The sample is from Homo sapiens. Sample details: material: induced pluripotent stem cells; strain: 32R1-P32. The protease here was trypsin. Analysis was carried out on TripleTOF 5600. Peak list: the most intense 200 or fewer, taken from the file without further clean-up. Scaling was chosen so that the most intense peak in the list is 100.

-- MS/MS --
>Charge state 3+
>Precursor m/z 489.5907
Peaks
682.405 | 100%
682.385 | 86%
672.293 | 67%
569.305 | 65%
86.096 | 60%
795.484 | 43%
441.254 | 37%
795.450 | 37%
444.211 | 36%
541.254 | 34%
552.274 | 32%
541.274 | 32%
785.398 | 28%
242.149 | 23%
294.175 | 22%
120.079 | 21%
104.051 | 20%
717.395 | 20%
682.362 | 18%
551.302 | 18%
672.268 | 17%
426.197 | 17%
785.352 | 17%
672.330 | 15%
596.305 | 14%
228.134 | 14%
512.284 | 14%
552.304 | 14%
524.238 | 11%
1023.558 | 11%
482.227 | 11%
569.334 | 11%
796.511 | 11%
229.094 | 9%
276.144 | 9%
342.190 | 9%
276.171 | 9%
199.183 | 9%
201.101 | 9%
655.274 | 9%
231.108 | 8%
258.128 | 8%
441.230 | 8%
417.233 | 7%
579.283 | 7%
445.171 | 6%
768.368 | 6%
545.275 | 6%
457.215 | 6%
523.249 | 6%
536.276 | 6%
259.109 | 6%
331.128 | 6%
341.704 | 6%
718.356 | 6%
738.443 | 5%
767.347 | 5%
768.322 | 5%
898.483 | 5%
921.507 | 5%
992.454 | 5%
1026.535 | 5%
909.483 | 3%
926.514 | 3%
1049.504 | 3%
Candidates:
- LNTDPMLLQFFK [near certain, 99%]
Mods: none | Formula: C69H107N15O18S | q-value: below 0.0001 | Protein match: Ubiquitin carboxyl-terminal hydrolase 7 (USP7, Q93009) | Residues: 830-841 | Organism: Homo sapiens | Observed mass: 1465.750 Da | Order taken from the database: L1-N2, T3-D4, F11-K12
Ions assigned: 682.385 is y5; 672.293 is b6; 569.305 is y4; 86.096 is Imm-L/I; 795.484 is y6; 441.254 is y3; 444.211 is b4; 541.254 is b5; 552.274 is y4-NH3; 785.398 is b7; 242.149 is LQ internal; 294.175 is y2; 120.079 is Imm-F; 104.051 is Imm-M; 426.197 is b4-H2O; 228.134 is b2; 512.284 is y8++; 524.238 is b5-NH3; 1023.558 is y8; 276.171 is y2-H2O; 655.274 is b6-NH3; 445.171 is TDPM internal; 768.368 is b7-NH3; 523.249 is b5-H2O; 341.704 is y5++; 898.483 is b8; 1026.535 is b9; 909.483 is y7-NH3; 926.514 is y7